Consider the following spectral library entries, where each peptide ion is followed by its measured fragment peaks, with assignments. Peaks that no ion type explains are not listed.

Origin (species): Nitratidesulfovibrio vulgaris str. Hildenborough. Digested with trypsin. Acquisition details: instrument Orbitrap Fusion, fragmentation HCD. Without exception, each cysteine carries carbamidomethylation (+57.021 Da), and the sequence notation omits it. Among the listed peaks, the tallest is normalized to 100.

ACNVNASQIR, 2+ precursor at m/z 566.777
232.0763 48 b2
346.1192 17 b3
503.2999 13 y4
574.3329 50 y5
688.3755 88 y6
787.4464 14 y7
884.4614 16 y8-NH3
901.4897 100 y8
Confidence: 90%

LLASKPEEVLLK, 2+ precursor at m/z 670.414
129.1029 43 y1-H2O
147.1134 28 y1
199.1815 41 a2
216.1353 21 int SK
227.1765 34 b2
260.1986 13 y2
298.2140 14 b3
478.2975 5 y8++
557.3323 36 y10++
568.3011 8 int PEEVL
613.8745 8 y11++
681.3838 6 int PEEVLL
827.4895 100 y7
955.5822 8 y8
967.5579 7 b9
1042.6202 25 y9
1080.6328 17 b10
1113.6586 38 y10
Confidence: 99%

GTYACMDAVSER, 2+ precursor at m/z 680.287
136.0764 100 Imm-Y
175.1193 8 y1
187.0721 7 int DA
304.1310 45 b3-H2O
391.1952 23 y3
490.2661 8 y4
561.3038 35 y5
676.3301 47 y6
807.3706 59 y7
967.4039 99 y8
1038.4379 87 y9
Confidence: 99%